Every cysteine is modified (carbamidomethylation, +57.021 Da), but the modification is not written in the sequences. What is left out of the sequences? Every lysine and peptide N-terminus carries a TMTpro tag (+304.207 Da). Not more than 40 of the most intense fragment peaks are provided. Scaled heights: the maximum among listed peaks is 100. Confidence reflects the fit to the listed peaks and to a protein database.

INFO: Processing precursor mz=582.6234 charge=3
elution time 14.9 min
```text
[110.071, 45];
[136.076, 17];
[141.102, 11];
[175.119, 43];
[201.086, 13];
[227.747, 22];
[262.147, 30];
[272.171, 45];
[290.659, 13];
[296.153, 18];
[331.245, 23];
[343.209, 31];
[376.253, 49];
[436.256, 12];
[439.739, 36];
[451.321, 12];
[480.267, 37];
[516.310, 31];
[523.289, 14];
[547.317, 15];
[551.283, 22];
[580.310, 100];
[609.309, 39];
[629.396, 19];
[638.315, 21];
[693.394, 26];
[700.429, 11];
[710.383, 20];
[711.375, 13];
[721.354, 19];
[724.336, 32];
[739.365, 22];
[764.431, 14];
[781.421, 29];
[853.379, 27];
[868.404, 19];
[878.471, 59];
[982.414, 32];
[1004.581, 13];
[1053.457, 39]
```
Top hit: AM[Oxidation]GLAEEDEHAPR
Posterior probability: 0.90
Modified residues: oxidation on M2
Formula: C66[13C]7H117N19[15N]2O26S
Precursor error: +6.2 ppm
Backbone bonds with an ion: 12 of 12
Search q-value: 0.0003
Species: Homo sapiens
Peak assignments: 580.310 b_3, 376.253 b_1, 272.171 y_2, 110.071 imm(H), 175.119 y_1, 609.309 y_5, 1053.457 y_9, 480.267 y_4, 982.414 y_8, 724.336 y_6, 343.209 y_3, 516.310 b_3-CH4SO, 853.379 y_7, 693.394 b_4, 629.396 b_4-CH4SO, 296.153 y_5-H2O 2+, 523.289 b_2, 764.431 b_5, 201.086 int. AE, 700.429 b_5-CH4SO

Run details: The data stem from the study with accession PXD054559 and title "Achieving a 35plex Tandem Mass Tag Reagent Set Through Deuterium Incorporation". Sample origin: Homo sapiens. Conditions of this sample: material: cells. Digest: trypsin. Precursors were fragmented using HCD.